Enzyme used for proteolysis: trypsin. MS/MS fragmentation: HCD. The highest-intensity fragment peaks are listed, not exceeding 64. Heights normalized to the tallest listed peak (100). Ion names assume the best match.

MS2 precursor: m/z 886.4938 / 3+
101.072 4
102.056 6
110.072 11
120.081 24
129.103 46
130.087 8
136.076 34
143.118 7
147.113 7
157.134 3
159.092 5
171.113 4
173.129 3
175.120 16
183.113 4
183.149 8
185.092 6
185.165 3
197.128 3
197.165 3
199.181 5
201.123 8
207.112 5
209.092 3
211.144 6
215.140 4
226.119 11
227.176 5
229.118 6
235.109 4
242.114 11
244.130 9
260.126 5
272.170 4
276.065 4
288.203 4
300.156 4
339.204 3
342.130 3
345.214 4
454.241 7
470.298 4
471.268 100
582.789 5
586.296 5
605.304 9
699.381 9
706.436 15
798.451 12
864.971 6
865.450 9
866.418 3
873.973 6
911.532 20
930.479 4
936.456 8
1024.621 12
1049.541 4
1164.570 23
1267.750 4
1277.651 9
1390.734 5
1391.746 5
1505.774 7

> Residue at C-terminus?
R = arginine.

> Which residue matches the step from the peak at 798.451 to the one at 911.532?
Spacing 113.081 -> leucine or isoleucine (L/I), residue mass 113.084.

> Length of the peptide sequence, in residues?
The peptide is 23 residues long.

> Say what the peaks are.
y1 +R = 175.120 | y4 +PAQ = 471.268 | y5 +D = 586.296 | y6 +L = 699.381 | y7 +V = 798.451 | y8 +L = 911.532 | y9 +L = 1024.621 | y11 +DK = 1267.750 | b2 +AY = 235.109 | b5 +VRD = 605.304 | b8 +PYA = 936.456 | b9 +L = 1049.541 | b10 +D = 1164.570 | b10 2+ = 582.789 | b11 +L = 1277.651 | b12 +I = 1390.734 | b13 +D = 1505.774 | b15 2+ +KL = 873.973 | y4-NH3 = 454.241 | b15-H2O 2+ = 864.971 | b15-NH3 2+ = 865.450 | a2 = 207.112 | int. LI-CO = 199.181 | int. LD-CO = 201.123 | int. LI = 227.176 | int. LD = 229.118 | int. DK = 244.130 | int. ALD = 300.156 | int. LIDK = 470.298 | immonium Q = 101.072 | immonium Y = 136.076 | b12 iso1 = 1391.746

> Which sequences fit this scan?
AYVRDPYALDLIDKLLVLDPAQR
Reliability: secure
Could also be: n/a

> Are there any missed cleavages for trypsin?
2 missed, following R4 and K14.

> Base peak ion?
Assignment for m/z 471.268: y4, i.e. the last 4 residues (PAQR), charge 1+.